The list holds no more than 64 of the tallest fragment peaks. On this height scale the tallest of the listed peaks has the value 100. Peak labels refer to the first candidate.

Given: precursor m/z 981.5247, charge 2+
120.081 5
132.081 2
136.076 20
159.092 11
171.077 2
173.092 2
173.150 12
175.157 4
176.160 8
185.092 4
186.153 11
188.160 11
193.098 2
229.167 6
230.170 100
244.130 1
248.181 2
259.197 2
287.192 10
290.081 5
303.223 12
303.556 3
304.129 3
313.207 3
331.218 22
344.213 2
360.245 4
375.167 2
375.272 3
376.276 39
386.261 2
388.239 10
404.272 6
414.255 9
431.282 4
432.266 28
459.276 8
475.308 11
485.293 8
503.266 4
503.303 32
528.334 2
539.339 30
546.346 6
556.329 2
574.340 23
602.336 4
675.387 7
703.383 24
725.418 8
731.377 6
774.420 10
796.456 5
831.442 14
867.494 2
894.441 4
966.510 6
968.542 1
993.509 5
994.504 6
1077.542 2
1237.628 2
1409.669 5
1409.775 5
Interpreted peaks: imm(Y) (136.076), imm(W) (159.092), int TA (173.092), cleaved tag (230.170), int TAA (244.130), a1 (303.223), b1 (331.218), y1 (376.276), a2 (404.272), b2-H2O (414.255), b2 (432.266), a3 (475.308), b3-H2O (485.293), b3 (503.303), y2 (539.339), a4 (546.346), b4-H2O (556.329), b4 (574.340), a5 (675.387), b5 (703.383), y3 (725.418), b6 (774.420), y4 (796.456), b7 (831.442), y5 (867.494), a8 (966.510), y6 (968.542), b8 (994.504), b9-H2O (1077.542), b11 (1237.628)
Possible sequences: {"(tmt)-TTAAEAGYTAAWYK(tmt)": 0.99}
Mass error: +2.5 ppm
Share of listed intensity explained: 73%
Bonds covered: 13 of 13
Protein: Transketolase (EMIHUDRAFT_437959, R1DMT8)

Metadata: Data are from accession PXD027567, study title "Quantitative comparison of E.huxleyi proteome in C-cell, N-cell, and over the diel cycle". Source species: Emiliania huxleyi. Digestion: trypsin. Spectra were recorded on Q Exactive HF using HCD fragmentation.